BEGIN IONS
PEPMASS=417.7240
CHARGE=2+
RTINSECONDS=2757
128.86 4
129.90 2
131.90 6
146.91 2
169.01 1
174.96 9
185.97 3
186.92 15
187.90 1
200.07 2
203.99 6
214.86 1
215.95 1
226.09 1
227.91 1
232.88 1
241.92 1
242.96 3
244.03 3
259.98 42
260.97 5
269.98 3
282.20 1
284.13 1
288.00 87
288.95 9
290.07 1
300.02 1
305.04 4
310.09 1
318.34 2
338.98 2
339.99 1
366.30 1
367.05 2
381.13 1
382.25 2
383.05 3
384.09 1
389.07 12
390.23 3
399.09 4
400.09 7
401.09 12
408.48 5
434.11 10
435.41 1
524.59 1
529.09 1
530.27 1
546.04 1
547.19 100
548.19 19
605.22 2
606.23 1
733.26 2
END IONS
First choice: TWIETGK (confidence 0.99)
Intensity explained: 73%
Backbone bonds with an ion: 5 of 6
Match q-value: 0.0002
Taxon: Escherichia coli
Residues whose order the peaks leave open: G6-K7
Fragment matches:
y2-H2O: 185.97
y2-NH3: 186.92
y2: 203.99
a2: 259.98
b2-H2O: 269.98
b2: 288.00
y3: 305.04
y6++: 367.05
b3-H2O: 383.05
b3: 401.09
y4: 434.11
y5: 547.19
y5 13C: 548.19

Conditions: organism=Escherichia coli. Sample conditions: material: cells. The digesting enzyme was trypsin. MS/MS on LTQ Orbitrap Elite, fragmentation by CID. The fragment scans are low resolution (about ±0.5 m/z).